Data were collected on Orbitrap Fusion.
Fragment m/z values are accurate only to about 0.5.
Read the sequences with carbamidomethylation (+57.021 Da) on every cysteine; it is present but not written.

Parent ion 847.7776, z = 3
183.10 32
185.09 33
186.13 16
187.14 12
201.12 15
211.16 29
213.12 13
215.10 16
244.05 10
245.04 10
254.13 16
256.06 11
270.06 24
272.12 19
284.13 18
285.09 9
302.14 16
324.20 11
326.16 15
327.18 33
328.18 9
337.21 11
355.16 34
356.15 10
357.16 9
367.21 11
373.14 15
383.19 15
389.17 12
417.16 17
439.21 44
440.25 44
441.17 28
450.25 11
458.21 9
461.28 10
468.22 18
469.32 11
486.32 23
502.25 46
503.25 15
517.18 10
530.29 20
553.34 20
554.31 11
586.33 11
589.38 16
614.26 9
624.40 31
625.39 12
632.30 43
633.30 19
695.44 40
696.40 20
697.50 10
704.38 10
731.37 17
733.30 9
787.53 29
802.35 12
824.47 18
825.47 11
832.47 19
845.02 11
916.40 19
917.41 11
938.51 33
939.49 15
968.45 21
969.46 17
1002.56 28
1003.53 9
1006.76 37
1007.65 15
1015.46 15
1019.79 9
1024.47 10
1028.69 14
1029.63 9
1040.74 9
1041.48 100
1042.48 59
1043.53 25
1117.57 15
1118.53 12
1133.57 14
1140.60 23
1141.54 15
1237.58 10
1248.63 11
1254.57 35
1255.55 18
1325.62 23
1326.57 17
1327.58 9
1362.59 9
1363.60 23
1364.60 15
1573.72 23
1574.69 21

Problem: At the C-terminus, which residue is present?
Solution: Residue: lysine (K).

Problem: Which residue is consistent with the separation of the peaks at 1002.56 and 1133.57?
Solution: The spacing of 131.01 matches methionine (M), whose residue mass is 131.04.

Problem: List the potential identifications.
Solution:
1) FPDGIPLLDPIDDMGIQDQGLK[Label:13C(6)15N(2)]K[Label:13C(6)15N(2)] [99%]

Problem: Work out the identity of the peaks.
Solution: y4 = 461.28, y9^2 or a5 = 502.25, b5 = 530.29, y5 = 589.38, y6 = 704.38, y14^2 = 787.53, y7 = 832.47, y15^2 = 845.02, b9 = 968.45, b9 13C = 969.46, y9 = 1002.56, y9 13C = 1003.53, y18^2 = 1006.76, b19^2 = 1041.48, y10 = 1133.57, y11 = 1248.63, y12 = 1363.60, y12 13C = 1364.60, y14 = 1573.72, y14 13C = 1574.69

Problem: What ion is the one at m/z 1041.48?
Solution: m/z 1041.48 is labelled b19^2, which refers to the first 19 residues (FPDGIPLLDPIDDMGIQDQ), charge 2+.

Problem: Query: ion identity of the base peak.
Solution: m/z 1041.48, ion b19^2, the first 19 residues (FPDGIPLLDPIDDMGIQDQ), charge 2+.

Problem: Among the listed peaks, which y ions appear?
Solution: y4, y5, y6, y7, y9, y10, y11, y12, y14, y15 and y18.